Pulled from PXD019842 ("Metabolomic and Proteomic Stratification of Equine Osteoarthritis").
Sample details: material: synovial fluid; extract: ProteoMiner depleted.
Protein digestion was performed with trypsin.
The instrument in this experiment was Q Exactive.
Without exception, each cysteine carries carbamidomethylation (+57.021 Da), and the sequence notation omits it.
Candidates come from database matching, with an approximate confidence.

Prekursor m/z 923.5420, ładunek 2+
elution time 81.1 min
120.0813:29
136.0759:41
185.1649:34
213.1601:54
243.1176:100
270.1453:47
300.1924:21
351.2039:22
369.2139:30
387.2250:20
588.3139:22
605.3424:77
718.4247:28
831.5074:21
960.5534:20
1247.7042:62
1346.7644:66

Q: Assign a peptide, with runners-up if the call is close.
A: VLSSIVSSLELLPYGLR
Certainty: 0.99

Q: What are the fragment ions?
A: 136.0759 (Imm-Y), 185.1649 (a2), 213.1601 (b2), 300.1924 (b3), 369.2139 (b4-H2O), 387.2250 (b4), 588.3139 (y5-NH3), 605.3424 (y5), 718.4247 (y6), 831.5074 (y7), 960.5534 (y8), 1247.7042 (y11), 1346.7644 (y12)

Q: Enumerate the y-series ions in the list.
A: y5, y6, y7, y8, y11 and y12.

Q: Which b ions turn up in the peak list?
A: b2, b3 and b4.

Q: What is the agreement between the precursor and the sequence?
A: Calculated m/z: 923.5379; error: +4.5 ppm.